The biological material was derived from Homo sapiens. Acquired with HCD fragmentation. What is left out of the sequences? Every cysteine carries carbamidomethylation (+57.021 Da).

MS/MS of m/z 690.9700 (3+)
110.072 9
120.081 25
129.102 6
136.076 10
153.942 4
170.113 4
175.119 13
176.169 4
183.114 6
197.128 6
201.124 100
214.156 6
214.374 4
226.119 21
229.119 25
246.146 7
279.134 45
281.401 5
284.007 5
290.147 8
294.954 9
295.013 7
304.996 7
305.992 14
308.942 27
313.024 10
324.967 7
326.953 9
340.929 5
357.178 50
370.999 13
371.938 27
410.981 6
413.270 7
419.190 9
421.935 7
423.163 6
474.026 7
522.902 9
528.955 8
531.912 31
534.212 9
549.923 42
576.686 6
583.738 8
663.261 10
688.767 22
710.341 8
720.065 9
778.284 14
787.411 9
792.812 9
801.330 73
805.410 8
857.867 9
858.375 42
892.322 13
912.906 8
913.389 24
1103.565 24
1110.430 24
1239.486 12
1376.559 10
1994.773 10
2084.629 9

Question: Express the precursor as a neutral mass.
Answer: That works out to 2069.888 Da: (m/z − 1.00728) × 3.

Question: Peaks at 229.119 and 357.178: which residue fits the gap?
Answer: The two peaks differ by 128.059; this matches glutamine (Q), residue mass 128.059.

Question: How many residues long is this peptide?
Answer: 17 amino acid residues.

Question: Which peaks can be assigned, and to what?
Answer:
mz,ion
201.12,a2+
801.33,y13++
357.18,b3+
120.08,Imm-F
229.12,b2+
1110.43,y9+
913.39,y15-NH3++
688.77,y11++
226.12,int. PQ
778.28,y6+
175.12,y1+
892.32,y7+
1239.49,y10+
1376.56,y11+
663.26,y5+
110.07,Imm-H
857.87,y14++
534.21,y4+
419.19,y3+
792.81,y13-NH3++
290.15,y2+
912.91,y15-H2O++

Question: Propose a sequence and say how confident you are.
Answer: N(+0.98)LQLPQHEAFNDEDEDR, fairly high, 90%